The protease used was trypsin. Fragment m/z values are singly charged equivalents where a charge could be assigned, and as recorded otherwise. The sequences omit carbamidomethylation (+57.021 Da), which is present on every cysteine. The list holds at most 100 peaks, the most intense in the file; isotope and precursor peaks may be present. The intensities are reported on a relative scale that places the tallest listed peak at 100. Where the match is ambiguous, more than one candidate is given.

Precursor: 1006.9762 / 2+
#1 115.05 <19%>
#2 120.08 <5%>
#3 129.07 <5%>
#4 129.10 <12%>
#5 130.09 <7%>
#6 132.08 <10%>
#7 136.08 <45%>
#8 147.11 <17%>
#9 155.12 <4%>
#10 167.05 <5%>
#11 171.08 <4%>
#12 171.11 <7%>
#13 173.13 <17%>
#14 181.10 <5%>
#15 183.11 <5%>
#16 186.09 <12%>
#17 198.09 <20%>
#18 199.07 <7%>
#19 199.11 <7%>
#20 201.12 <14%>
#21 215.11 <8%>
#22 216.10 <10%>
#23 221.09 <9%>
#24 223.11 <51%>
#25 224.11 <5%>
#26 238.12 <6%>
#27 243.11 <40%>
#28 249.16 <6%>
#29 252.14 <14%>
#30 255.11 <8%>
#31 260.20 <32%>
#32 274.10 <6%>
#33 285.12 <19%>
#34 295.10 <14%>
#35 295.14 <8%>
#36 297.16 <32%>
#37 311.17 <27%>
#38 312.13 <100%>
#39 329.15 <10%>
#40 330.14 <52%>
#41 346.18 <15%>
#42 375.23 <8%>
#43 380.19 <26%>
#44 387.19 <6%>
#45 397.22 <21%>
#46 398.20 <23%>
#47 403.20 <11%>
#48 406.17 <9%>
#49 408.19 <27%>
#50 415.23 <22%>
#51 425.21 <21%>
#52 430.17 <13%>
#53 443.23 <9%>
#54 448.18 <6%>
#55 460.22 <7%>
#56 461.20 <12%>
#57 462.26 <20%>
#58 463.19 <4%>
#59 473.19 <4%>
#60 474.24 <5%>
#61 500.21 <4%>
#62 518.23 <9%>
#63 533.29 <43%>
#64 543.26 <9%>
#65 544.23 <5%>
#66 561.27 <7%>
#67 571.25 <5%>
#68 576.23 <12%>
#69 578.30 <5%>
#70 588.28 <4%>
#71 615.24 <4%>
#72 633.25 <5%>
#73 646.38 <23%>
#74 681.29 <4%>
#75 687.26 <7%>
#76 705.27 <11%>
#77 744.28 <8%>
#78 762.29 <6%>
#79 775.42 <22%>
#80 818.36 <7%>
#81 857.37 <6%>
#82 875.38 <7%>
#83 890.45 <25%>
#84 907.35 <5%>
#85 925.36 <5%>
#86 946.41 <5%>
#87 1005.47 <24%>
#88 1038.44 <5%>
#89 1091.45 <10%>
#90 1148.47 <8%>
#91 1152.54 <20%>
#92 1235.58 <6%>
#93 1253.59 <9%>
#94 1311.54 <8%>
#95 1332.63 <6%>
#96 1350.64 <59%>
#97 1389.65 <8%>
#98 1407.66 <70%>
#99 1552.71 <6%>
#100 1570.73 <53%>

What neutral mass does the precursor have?
2011.938 Da, from (m/z − 1.00728) × 2.

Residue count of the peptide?
19 residues long.

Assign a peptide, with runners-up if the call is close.
GGQSIYGPTFDDEIASDLK (99%)

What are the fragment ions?
  147.11 y(1)
  260.20 y(2)
  375.23 y(3)
  462.26 y(4)
  533.29 y(5)
  646.38 y(6)
  775.42 y(7)
  890.45 y(8)
  1152.54 y(10)
  1253.59 y(11)
  1350.64 y(12)
  1407.66 y(13)
  1570.73 y(14)
  115.05 b(2)
  243.11 b(3)
  330.14 b(4)
  129.10 y(1)-H2O
  130.09 y(1)-NH3
  1235.58 y(11)-H2O
  1332.63 y(12)-H2O
  1389.65 y(13)-H2O
  1552.71 y(14)-H2O
  312.13 b(4)-H2O
  425.21 b(5)-H2O
  588.28 b(6)-H2O
  215.11 a(3)
  171.11 internal PT-CO
  173.13 internal SI-CO
  181.10 internal PT-H2O
  183.11 internal SI-H2O
  186.09 internal GQ
  198.09 internal QS-H2O
  199.11 internal PT
  201.12 internal SI
  216.10 internal QS
  221.09 internal YG
  274.10 internal ASD
  346.18 internal PTF
  387.19 internal IASD
  403.20 internal GPTF
  461.20 internal PTFD
  473.19 internal DDEI
  576.23 internal PTFDD
  705.27 internal PTFDDE
  120.08 immonium F
  136.08 immonium Y